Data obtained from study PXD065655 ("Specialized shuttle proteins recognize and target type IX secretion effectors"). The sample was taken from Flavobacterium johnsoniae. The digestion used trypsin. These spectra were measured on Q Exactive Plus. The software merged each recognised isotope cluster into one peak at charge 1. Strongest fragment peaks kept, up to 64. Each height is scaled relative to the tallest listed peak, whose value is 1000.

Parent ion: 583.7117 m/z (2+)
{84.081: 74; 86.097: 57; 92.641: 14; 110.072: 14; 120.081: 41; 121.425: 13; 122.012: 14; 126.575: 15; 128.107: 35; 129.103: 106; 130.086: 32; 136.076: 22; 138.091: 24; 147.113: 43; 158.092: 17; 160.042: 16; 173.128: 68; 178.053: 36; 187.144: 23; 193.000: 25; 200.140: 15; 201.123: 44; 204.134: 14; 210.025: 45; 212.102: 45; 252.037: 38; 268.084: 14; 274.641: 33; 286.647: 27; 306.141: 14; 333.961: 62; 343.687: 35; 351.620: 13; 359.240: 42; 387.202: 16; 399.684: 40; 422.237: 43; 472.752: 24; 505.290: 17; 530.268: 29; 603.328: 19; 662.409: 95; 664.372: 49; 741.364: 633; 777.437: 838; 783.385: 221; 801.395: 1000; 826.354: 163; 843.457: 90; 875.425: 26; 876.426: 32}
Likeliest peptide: no reliable match